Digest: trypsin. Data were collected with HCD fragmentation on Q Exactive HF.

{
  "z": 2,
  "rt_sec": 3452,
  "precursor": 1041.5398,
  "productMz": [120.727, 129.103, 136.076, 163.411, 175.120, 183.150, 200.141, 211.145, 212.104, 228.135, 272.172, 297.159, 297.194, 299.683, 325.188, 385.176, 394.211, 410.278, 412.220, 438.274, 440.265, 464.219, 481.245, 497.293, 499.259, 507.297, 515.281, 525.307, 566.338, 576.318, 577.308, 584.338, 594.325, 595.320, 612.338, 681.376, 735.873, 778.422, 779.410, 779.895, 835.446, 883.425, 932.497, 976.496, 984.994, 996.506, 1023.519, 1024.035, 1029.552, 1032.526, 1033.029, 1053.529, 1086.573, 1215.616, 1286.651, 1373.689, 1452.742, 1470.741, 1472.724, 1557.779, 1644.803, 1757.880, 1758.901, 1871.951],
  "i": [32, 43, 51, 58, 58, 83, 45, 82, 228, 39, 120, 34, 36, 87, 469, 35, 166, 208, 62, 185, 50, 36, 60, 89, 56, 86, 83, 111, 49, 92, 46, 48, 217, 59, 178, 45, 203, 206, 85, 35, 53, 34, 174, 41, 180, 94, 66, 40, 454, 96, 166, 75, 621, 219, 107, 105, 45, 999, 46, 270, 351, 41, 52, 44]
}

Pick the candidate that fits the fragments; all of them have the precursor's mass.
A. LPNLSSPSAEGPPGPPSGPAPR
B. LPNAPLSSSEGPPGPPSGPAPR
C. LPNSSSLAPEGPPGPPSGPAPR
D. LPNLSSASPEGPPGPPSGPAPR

Which one? A, LPNLSSPSAEGPPGPPSGPAPR.

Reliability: 99%
Labelled peaks: y1 at 175.120 | y2 at 272.172 | y4 at 440.265 | y7 at 681.376 | y8 at 778.422 | y9 at 835.446 | y10 at 932.497 | y11 at 1029.552 | y11^2 at 515.281 | y12 at 1086.573 | y13 at 1215.616 | y14 at 1286.651 | y15 at 1373.689 | y16 at 1470.741 | y16^2 at 735.873 | y17 at 1557.779 | y18 at 1644.803 | y19 at 1757.880 | y20 at 1871.951 | y21^2 at 984.994 | b2 at 211.145 | b3 at 325.188 | b4 at 438.274 | b5 at 525.307 | b6 at 612.338 | b10 at 996.506 | b11 at 1053.529 | y16-18 at 1452.742 | y21-17^2 at 976.496 | b5-18 at 507.297 | b6-18 at 594.325 | b6-17 at 595.320 | a2 at 183.150 | a3 at 297.194 | a4 at 410.278 | prec-18^2 at 1032.526 | prec-17^2 at 1033.029 | internal-NL-28 at 200.141 | internal-PN at 212.104 | internal-NL at 228.135 | internal-PSAE at 385.176 | internal-PNLS at 412.220